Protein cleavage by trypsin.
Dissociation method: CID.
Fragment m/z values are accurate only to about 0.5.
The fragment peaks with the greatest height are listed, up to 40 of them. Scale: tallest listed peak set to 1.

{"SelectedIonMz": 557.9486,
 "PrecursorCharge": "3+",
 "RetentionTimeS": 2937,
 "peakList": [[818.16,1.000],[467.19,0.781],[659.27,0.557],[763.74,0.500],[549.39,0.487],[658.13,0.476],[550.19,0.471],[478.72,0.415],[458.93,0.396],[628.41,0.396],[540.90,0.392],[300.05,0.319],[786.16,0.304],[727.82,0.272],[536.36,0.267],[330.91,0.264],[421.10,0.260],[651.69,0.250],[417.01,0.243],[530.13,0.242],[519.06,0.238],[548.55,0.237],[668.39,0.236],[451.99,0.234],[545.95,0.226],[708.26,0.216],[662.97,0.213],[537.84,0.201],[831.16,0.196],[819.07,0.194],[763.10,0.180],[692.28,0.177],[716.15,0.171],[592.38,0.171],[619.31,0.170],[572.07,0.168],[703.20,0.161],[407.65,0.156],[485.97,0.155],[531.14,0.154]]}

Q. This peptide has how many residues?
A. Peptide length = 15 residues.

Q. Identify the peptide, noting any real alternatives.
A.
* VHSIQEFDDALQAAK, probability 0.98

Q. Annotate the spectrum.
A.
| m/z | ion |
|---|---|
| 421.10 | b7^2 |
| 478.72 | b8^2 |
| 536.36 | b9^2 |
| 572.07 | b10^2 |
| 619.31 | b11-H2O^2 |
| 628.41 | b11^2 |
| 692.28 | b12^2 |
| 727.82 | b13^2 |
| 763.74 | b14^2 |

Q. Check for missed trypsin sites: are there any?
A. No missed sites.